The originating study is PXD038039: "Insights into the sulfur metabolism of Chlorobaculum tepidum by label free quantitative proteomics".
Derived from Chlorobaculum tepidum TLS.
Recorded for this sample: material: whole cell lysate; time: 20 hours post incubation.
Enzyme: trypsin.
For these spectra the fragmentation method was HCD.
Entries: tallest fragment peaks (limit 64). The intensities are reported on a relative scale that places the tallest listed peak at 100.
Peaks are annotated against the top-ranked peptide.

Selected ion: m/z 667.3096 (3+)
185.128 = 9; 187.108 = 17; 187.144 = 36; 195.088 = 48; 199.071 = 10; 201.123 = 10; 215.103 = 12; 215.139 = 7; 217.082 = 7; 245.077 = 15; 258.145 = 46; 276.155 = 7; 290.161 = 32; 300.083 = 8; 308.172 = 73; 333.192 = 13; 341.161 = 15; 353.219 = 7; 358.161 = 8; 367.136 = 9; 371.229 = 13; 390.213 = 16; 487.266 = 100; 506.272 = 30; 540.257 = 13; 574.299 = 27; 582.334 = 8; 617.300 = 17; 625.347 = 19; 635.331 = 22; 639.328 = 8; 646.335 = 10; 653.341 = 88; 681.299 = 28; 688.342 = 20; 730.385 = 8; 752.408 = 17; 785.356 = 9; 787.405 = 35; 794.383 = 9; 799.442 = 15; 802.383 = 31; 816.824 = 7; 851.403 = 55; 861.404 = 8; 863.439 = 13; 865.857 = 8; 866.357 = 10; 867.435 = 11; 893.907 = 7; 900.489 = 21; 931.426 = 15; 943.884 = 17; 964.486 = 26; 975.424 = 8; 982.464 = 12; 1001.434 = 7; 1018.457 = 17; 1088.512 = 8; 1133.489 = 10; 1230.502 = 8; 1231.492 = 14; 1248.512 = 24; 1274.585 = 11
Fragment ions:
- y4, 487.266
- b6, 653.341
- b3, 308.172
- b2, 195.088
- b3-H2O, 290.161
- y7, 802.383
- b5, 506.272
- y5, 574.299
- y11, 1248.512
- b6-H2O, 635.331
- y6, 688.342
- a6, 625.347
- internal-VD-CO, 187.108
- y9, 1018.457
- b7, 752.408
- y3, 390.213
- internal-PGW, 341.161
- y8, 931.426
- y11-NH3, 1231.492
- y2, 333.192
- internal-VD, 215.103
- b9, 982.464
- b8, 867.435
- y10, 1133.489
- internal-SE-H2O, 199.071
- y7-NH3, 785.356
- y11-H2O, 1230.502
- y9-NH3, 1001.434
- internal-SE, 217.082
Best hit: HGIPTFVDDSENNSPGWK
Match confidence: 99%
Other contenders: none found
Modifications: none
Precursor error: -0.1 ppm
Share of listed intensity explained: 58%
Backbone bonds with an ion: 14 of 17
Measured neutral mass: 1998.907 Da